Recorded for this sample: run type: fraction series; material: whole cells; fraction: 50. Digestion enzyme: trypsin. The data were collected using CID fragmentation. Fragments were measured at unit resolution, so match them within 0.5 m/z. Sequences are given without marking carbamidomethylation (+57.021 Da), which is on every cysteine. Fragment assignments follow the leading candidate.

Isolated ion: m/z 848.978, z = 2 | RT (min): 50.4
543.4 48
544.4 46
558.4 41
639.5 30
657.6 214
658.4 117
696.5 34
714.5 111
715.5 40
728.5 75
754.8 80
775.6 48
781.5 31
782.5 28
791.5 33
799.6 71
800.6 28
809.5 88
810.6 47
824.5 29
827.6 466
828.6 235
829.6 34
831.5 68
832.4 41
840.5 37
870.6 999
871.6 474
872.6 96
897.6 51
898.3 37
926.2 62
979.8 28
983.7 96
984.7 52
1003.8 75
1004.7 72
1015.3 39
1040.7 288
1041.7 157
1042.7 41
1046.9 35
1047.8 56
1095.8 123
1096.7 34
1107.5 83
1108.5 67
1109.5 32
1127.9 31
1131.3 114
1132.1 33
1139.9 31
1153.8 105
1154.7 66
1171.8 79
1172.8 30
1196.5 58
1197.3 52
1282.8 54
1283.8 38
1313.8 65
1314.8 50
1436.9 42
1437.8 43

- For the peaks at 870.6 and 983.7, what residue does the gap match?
  The gap equals 113.1 and corresponds to leucine or isoleucine (L/I), which has a residue mass of 113.1.

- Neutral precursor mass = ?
  Taking the proton mass 1.00728 off the m/z and then multiplying by 2 gives 1695.941 Da.

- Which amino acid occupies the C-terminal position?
  Lysine, written K.

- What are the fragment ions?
  558.4 [y6], 639.5 [b6-H2O], 657.6 [b6], 658.4 [b6 M+1], 696.5 [b7-H2O], 714.5 [b7], 715.5 [b7 M+1], 809.5 [b8-H2O], 810.6 [b8-H2O M+1], 827.6 [b8], 828.6 [b8 M+1], 870.6 [y9], 871.6 [y9 M+1], 983.7 [y10], 984.7 [y10 M+1], 1040.7 [y11], 1041.7 [y11 M+1], 1153.8 [y12], 1154.7 [y12 M+1], 1282.8 [y13], 1283.8 [y13 M+1], 1436.9 [b14], 1437.8 [b14 M+1]

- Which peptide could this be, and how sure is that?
  VSDIELGIPSQVVVGGK, probability 0.99

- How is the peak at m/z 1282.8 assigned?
  The signal at m/z 1282.8 is annotated y13: the last 13 residues (ELGIPSQVVVGGK), charge 1+.

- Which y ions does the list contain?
  y6, y9, y10, y11, y12 and y13.